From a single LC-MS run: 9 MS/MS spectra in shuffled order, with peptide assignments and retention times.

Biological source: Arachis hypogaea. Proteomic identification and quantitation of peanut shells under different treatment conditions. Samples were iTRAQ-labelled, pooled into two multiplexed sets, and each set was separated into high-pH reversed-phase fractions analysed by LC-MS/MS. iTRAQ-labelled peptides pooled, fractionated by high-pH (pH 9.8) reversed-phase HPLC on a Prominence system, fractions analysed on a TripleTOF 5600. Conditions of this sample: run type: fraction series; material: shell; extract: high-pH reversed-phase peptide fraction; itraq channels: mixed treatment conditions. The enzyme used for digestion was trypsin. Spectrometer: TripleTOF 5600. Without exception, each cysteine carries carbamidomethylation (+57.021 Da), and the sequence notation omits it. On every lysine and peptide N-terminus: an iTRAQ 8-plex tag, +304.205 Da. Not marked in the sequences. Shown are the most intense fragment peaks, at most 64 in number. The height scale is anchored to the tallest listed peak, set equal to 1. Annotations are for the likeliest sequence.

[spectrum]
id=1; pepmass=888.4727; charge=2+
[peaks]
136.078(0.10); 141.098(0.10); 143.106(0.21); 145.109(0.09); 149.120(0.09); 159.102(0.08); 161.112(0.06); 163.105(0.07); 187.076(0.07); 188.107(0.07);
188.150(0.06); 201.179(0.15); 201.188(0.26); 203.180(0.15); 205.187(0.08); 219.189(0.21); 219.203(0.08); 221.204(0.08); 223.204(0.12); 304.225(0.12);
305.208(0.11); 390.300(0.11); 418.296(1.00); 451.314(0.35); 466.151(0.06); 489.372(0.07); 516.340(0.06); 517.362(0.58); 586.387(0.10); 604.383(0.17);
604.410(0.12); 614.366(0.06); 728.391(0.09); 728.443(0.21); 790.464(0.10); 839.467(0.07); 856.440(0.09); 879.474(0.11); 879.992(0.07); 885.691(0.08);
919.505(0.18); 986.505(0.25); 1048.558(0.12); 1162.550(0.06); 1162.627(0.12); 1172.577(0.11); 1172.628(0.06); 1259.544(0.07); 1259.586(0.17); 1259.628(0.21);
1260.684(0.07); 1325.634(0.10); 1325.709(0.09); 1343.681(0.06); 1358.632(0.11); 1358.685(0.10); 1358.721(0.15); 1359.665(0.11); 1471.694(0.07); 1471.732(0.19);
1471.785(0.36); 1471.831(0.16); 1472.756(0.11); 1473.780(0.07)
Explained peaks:
m/z 451.314: y_1 +K
m/z 614.366: y_2 +Y
m/z 728.443: y_4 +GG
m/z 986.505: y_6 +EE
m/z 1172.577: y_7 +W
m/z 1259.628: y_8 +S
m/z 1358.685: y_9 +V
m/z 418.296: b_1 +L
m/z 517.362: b_2 +V
m/z 604.410: b_3 +S
m/z 790.464: b_4 +W
m/z 919.505: b_5 +E
m/z 1048.558: b_6 +E
m/z 1162.627: b_8 +GG
m/z 1325.634: b_9 +Y
m/z 839.467: y_5-H2O
m/z 586.387: b_3-H2O
m/z 390.300: a_1
m/z 489.372: a_2
m/z 879.474: precursor-H2O²⁺
m/z 879.992: precursor-NH3²⁺
m/z 136.078: immonium Y
m/z 305.208: tag ion
Top hit: LVSWEEGGYK
Match probability: 99%
tR = 25.2 min

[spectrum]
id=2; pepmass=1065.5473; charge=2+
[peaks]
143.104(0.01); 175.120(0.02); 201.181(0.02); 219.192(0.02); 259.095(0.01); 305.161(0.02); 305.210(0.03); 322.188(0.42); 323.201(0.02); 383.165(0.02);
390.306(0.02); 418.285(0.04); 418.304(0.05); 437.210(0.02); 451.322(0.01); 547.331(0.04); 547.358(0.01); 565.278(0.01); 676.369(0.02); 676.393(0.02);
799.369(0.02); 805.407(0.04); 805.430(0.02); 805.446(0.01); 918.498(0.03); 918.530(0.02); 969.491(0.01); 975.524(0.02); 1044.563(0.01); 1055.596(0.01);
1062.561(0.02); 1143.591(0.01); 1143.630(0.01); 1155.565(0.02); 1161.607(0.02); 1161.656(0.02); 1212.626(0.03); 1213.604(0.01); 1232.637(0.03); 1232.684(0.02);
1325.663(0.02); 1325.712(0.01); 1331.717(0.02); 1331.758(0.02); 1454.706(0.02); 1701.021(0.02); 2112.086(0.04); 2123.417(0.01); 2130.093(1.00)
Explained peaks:
m/z 175.120: y_1 +R
m/z 322.188: y_2 +F
m/z 969.491: y_8
m/z 1155.565: y_10 +SV
m/z 1212.626: y_11 +G
m/z 1325.712: y_12 +L
m/z 1454.706: y_13 +E
m/z 418.304: b_1 +I
m/z 547.331: b_2 +E
m/z 676.393: b_3 +E
m/z 805.430: b_4 +E
m/z 918.498: b_5 +L
m/z 975.524: b_6 +G
m/z 1062.561: b_7 +S
m/z 1161.607: b_8 +V
m/z 305.161: y_2-NH3
m/z 1044.563: b_7-H2O
m/z 1143.630: b_8-H2O
m/z 390.306: a_1
m/z 2130.093: precursor
m/z 305.210: tag ion
Top hit: IEEELGSVRYAGEAFR
Match probability: 98%
tR = 49.3 min

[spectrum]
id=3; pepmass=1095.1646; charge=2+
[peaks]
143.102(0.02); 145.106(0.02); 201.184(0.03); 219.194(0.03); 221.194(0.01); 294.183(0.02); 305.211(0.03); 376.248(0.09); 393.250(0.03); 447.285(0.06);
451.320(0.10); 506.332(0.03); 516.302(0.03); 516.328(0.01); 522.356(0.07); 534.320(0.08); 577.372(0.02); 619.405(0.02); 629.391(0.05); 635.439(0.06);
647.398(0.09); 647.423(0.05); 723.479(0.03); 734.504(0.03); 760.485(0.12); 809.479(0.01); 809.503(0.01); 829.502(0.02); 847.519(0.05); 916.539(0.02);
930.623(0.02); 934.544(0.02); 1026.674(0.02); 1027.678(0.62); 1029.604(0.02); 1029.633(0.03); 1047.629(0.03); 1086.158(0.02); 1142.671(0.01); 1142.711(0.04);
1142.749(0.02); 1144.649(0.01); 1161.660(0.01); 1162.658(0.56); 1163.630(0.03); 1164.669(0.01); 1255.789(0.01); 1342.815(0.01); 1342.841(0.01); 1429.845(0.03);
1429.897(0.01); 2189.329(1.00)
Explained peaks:
m/z 451.320: y_1 +K
m/z 522.356: y_2 +A
m/z 635.439: y_3 +L
m/z 734.504: y_4 +V
m/z 930.623: y_6 +PV
m/z 1027.678: y_7 +P
m/z 1142.711: y_8 +D
m/z 1255.789: y_9 +L
m/z 1342.815: y_10 +S
m/z 1429.845: y_11 +S
m/z 376.248: b_1 +A
m/z 447.285: b_2 +A
m/z 534.320: b_3 +S
m/z 647.398: b_4 +I
m/z 760.485: b_5 +L
m/z 847.519: b_6 +S
m/z 934.544: b_7 +S
m/z 1047.629: b_8 +L
m/z 1162.658: b_9 +D
m/z 619.405: y_9-H2O²⁺
m/z 516.302: b_3-H2O
m/z 629.391: b_4-H2O
m/z 829.502: b_6-H2O
m/z 916.539: b_7-H2O
m/z 1029.633: b_8-H2O
m/z 1144.649: b_9-H2O
m/z 506.332: a_3
m/z 1086.158: precursor-H2O²⁺
m/z 2189.329: precursor
m/z 294.183: internal PPV
m/z 393.250: internal PPVV
m/z 577.372: internal PPVVLA
m/z 305.211: tag ion
Top hit: AASILSSLDPPVVLAK
Match probability: 99%
tR = 48.1 min

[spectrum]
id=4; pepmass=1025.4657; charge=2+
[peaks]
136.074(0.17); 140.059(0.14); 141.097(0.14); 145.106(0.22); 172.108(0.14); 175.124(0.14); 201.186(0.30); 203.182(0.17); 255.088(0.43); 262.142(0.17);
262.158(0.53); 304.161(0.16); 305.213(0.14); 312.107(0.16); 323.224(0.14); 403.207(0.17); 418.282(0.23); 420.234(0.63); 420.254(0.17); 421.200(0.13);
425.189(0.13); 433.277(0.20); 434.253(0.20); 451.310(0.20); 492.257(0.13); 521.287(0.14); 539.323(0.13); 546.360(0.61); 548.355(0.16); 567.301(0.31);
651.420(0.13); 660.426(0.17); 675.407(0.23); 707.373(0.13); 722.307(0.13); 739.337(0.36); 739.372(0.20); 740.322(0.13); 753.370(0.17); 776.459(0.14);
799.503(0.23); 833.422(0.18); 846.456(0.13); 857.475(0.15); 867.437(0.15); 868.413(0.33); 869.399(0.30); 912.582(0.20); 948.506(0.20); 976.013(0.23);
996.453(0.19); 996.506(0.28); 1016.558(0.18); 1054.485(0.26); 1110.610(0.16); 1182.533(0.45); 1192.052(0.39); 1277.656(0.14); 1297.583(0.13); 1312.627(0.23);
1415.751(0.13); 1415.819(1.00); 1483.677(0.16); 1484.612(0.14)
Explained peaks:
m/z 175.124: y_1 +R
m/z 262.158: y_2 +S
m/z 739.337: y_6
m/z 1054.485: y_9 +ISD
m/z 1182.533: y_10 +Q
m/z 1297.583: y_11 +D
m/z 1483.677: y_12 +W
m/z 420.234: b_1 +D
m/z 567.301: b_2 +F
m/z 753.370: b_3 +W
m/z 868.413: b_4 +D
m/z 996.453: b_5 +Q
m/z 722.307: y_6-NH3
m/z 539.323: a_2
m/z 305.213: tag ion
Top hit: DFWDQISDQSFDSR
Match probability: 99%
tR = 38.3 min

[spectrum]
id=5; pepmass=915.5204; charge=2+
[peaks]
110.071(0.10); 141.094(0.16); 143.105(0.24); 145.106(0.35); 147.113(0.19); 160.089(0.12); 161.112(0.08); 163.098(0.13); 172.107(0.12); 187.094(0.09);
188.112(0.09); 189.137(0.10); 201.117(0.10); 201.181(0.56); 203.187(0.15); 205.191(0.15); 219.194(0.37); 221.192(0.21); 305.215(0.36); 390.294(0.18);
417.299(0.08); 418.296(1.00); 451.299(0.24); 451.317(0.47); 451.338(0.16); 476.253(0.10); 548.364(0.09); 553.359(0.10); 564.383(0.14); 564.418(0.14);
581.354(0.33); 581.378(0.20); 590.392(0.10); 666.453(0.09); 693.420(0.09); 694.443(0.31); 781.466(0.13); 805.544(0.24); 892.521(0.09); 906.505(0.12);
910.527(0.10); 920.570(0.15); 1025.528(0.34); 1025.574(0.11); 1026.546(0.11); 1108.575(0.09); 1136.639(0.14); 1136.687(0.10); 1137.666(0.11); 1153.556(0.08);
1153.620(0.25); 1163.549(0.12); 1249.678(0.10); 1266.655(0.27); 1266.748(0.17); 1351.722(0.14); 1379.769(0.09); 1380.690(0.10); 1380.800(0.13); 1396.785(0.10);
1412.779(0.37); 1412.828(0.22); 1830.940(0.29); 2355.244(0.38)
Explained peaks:
m/z 451.317: y_1 +K
m/z 564.418: y_2 +L
m/z 805.544: y_4 +QI
m/z 920.570: y_5 +D
m/z 1136.639: y_7 +SE
m/z 1412.779: y_9 +YL
m/z 418.296: b_1 +I
m/z 581.354: b_2 +Y
m/z 694.443: b_3 +L
m/z 781.466: b_4 +S
m/z 910.527: b_5 +E
m/z 1025.528: b_6 +D
m/z 1153.620: b_7 +Q
m/z 1266.655: b_8 +I
m/z 1379.769: b_9 +L
m/z 892.521: b_5-H2O
m/z 1249.678: b_8-NH3
m/z 390.294: a_1
m/z 553.359: a_2
m/z 666.453: a_3
m/z 906.505: precursor-H2O²⁺
m/z 305.215: tag ion
m/z 1026.546: b_6 13C
Top hit: IYLSEDQILK
Match probability: 99%
tR = 28.5 min

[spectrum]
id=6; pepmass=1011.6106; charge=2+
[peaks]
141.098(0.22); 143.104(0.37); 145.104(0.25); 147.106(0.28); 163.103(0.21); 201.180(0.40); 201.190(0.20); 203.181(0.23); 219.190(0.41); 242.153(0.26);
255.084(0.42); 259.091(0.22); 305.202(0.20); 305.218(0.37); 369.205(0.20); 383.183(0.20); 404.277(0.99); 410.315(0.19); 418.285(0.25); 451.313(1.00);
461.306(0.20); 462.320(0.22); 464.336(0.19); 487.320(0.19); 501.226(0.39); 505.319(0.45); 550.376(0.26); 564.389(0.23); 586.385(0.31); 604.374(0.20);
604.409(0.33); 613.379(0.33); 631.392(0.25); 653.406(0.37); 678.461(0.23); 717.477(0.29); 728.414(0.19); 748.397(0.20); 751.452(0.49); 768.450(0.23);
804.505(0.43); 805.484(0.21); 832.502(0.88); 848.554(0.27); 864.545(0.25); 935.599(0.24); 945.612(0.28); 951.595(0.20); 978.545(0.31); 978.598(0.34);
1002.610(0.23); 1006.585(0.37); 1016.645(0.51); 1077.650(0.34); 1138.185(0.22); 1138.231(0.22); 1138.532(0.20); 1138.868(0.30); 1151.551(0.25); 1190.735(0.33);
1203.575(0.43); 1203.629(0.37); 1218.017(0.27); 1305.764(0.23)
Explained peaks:
m/z 451.313: y_1 +K
m/z 564.389: y_2 +L
m/z 678.461: y_3 +N
m/z 848.554: y_5 +GI
m/z 935.599: y_6 +S
m/z 1006.585: y_7 +A
m/z 1077.650: y_8 +A
m/z 1190.735: y_9 +L
m/z 1305.764: y_10 +D
m/z 653.406: y_10²⁺
m/z 404.277: b_1 +V
m/z 505.319: b_2 +T
m/z 604.409: b_3 +V
m/z 717.477: b_4 +L
m/z 832.502: b_5 +D
m/z 945.612: b_6 +L
m/z 1016.645: b_7 +A
m/z 487.320: b_2-H2O
m/z 586.385: b_3-H2O
m/z 804.505: a_5
m/z 1002.610: precursor-H2O²⁺
Top hit: VTVLDLAASGINLK
Match probability: 99%
tR = 45.4 min

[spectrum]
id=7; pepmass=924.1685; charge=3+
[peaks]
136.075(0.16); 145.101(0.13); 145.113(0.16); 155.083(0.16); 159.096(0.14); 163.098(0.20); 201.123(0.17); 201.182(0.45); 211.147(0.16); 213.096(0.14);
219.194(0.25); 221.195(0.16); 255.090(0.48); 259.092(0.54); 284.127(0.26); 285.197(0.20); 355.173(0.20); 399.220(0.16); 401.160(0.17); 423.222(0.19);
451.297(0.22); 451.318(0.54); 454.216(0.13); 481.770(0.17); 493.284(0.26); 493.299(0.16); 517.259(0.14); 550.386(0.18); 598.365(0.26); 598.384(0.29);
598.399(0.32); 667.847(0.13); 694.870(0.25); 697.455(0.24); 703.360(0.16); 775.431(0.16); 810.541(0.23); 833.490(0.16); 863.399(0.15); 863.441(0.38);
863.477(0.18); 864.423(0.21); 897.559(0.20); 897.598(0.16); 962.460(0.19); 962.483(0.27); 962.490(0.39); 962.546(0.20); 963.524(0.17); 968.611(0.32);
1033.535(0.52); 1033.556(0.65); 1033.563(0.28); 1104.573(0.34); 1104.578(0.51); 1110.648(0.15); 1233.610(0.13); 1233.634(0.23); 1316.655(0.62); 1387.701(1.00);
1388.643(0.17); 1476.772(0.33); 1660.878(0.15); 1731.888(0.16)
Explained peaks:
m/z 451.318: y_1 +K
m/z 598.384: y_2 +F
m/z 697.455: y_3 +V
m/z 810.541: y_4 +L
m/z 897.559: y_5 +S
m/z 968.611: y_6 +A
m/z 1110.648: y_8 +AA
m/z 493.299: b_2 +ST
m/z 863.441: b_6
m/z 962.490: b_7 +V
m/z 1033.556: b_8 +A
m/z 1104.578: b_9 +A
m/z 1233.634: b_10 +E
m/z 1476.772: b_13 +TAA
m/z 1660.878: b_15 +AL
m/z 1731.888: b_16 +A
m/z 1316.655: b_11-H2O
m/z 1387.701: b_12-H2O
Top hit: STPGSEVAAETAAALAAASLVFK
Match probability: 99%
tR = 58.9 min

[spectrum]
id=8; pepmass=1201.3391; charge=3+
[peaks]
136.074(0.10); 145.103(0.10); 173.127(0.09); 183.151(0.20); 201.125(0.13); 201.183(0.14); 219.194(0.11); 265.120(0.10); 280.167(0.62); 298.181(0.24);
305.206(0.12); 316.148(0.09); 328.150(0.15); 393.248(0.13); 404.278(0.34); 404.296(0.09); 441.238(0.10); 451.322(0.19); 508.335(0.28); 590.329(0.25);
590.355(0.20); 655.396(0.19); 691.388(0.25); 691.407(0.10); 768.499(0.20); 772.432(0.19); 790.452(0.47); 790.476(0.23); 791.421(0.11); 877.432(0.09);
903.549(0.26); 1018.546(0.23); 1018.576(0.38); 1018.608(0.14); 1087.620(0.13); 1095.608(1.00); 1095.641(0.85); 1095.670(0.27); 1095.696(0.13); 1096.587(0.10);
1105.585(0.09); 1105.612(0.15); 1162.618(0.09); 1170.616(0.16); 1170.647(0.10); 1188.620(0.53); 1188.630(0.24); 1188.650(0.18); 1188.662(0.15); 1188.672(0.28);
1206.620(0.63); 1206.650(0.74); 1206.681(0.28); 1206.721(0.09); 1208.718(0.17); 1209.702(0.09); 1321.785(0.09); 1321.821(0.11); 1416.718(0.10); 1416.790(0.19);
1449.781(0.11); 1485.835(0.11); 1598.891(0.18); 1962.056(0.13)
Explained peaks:
m/z 451.322: y_1 +K
m/z 508.335: y_2 +G
m/z 655.396: y_3 +F
m/z 768.499: y_4 +L
m/z 1095.641: y_7 +PTE
m/z 1208.718: y_8 +L
m/z 1321.821: y_9 +L
m/z 404.278: b_1 +V
m/z 590.355: b_3 +AD
m/z 691.388: b_4 +T
m/z 790.452: b_5 +V
m/z 903.549: b_6 +L
m/z 1018.576: b_7 +D
m/z 1105.612: b_8 +S
m/z 1206.650: b_9 +T
m/z 1416.790: b_11 +PL
m/z 772.432: b_5-H2O
m/z 1087.620: b_8-H2O
m/z 1188.650: b_9-H2O
m/z 1485.835: b_12-H2O
m/z 1598.891: b_13-H2O
m/z 1962.056: b_16-H2O
m/z 173.127: internal TV-CO
m/z 201.125: internal TV
m/z 265.120: internal YT
m/z 280.167: internal PLS-H2O
m/z 298.181: internal PLS
m/z 316.148: internal DTV
m/z 328.150: internal PTE
m/z 441.238: internal LPTE
m/z 136.074: immonium Y
m/z 1209.702: y_8 13C
Top hit: VADTVLDSTPLSIYTVDSVLLPTELFGK
Match probability: 99%
tR = 62.0 min

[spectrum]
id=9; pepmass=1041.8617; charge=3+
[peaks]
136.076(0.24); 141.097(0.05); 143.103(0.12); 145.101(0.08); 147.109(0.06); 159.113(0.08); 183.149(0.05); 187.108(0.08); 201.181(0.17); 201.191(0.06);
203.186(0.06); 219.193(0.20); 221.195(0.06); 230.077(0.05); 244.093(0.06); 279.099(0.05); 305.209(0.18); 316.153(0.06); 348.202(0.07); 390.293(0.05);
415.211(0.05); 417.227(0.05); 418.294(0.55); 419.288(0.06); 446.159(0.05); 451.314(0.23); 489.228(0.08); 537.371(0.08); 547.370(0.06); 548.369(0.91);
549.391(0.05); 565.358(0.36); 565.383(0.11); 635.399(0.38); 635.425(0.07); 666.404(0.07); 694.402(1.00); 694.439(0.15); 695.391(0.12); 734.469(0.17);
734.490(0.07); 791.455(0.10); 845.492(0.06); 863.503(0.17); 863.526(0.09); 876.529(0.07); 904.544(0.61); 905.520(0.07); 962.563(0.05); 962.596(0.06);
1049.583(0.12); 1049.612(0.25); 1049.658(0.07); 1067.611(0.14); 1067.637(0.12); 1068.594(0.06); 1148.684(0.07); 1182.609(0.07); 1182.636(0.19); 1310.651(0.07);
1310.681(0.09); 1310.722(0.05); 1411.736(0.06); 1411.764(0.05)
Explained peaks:
m/z 451.314: y_1 +K
m/z 548.369: y_2 +P
m/z 635.399: y_3 +S
m/z 734.469: y_4 +V
m/z 863.503: y_5 +E
m/z 962.596: y_6 +V
m/z 1049.612: y_7 +S
m/z 1148.684: y_8 +V
m/z 418.294: b_1 +L
m/z 565.358: b_2 +F
m/z 694.402: b_3 +E
m/z 791.455: b_4 +P
m/z 904.544: b_5 +I
m/z 1067.611: b_6 +Y
m/z 1182.636: b_7 +D
m/z 1310.681: b_8 +Q
m/z 1411.736: b_9 +T
m/z 845.492: y_5-H2O
m/z 1049.583: b_6-H2O
m/z 390.293: a_1
m/z 537.371: a_2
m/z 666.404: a_3
m/z 159.113: internal VS-CO
m/z 187.108: internal VS
m/z 230.077: internal DGG
m/z 244.093: internal DQ
m/z 279.099: internal YD
m/z 316.153: internal SVE
m/z 415.211: internal VSVE
m/z 489.228: internal PIYD
m/z 136.076: immonium Y
m/z 305.209: tag ion
Top hit: LFEPIYDQTDGGDGYVSVEVSPK
Match probability: 99%
tR = 42.6 min